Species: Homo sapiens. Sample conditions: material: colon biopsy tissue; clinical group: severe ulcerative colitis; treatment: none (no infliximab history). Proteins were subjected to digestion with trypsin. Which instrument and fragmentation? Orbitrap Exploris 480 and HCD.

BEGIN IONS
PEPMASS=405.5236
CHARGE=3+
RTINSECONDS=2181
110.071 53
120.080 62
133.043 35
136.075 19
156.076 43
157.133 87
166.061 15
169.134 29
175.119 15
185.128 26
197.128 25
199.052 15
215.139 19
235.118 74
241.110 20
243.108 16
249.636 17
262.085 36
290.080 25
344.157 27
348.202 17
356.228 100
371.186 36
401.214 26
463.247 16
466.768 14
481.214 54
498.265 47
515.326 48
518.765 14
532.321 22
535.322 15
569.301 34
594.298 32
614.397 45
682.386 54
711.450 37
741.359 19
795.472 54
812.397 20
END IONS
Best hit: C(+57.02)ELAFLHTSH (confidence 99%)
Mods: carbamidomethylation on C1
Chemical formula: C53H79N15O16S
Calculated mass: 1213.5550 Da
Mass error: -5.0 ppm
Share of listed intensity explained: 37%
Cleavages seen: 8 of 9
Species: Homo sapiens
Observed mass: 1213.549 Da
Specificity: one end was not made by the enzyme
Peak assignments:
ion	m/z
F immonium	120.080
y4+	481.214
H immonium	110.071
y1+	156.076
y6++	371.186
a2+	262.085
a1+	133.043
y5+	594.298
y3+	344.157
b2+	290.080
y4++	241.110
y7+	812.397
y6+	741.359
y8++	463.247
y2+	243.108
y9-H2O++	518.765